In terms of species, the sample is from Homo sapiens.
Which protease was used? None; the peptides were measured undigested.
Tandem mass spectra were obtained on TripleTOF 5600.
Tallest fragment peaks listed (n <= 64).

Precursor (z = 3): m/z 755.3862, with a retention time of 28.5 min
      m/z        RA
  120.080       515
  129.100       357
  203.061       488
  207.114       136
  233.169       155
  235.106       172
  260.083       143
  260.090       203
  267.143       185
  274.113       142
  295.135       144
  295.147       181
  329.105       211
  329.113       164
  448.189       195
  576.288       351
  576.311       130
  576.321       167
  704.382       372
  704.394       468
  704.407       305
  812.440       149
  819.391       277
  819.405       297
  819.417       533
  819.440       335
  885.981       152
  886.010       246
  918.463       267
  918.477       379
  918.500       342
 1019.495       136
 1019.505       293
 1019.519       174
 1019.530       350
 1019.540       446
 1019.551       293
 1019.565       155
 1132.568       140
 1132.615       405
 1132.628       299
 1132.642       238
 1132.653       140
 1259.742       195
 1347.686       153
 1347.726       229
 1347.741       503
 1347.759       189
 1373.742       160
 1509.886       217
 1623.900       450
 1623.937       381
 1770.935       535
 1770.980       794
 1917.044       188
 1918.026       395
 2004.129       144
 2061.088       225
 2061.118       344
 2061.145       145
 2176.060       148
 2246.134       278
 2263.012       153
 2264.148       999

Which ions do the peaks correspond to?
576.288: y4 | 704.382: y5 +K | 819.405: y6 +D | 918.477: y7 +V | 1019.530: y8 +T | 1132.615: y9 +L | 1347.741: y11 +SK | 1623.900: y13 +LY | 812.440: y13^2 | 1770.935: y14 +F | 885.981: y14^2 | 1918.026: y15 +F | 260.090: b3 +SDG | 329.113: b4-H2O | 1132.568: parent^2 | 2264.148: parent | 120.080: imm. F

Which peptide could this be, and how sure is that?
{"SDGSFFLYSKLTVDKSRWQ": "99%"}

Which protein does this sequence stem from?
Immunoglobulin gamma-1 heavy chain (P0DOX5), residues 402 to 420; it is shared, with other genes numbering 3.

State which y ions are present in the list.
y4, y5, y6, y7, y8, y9, y11, y13, y14 and y15.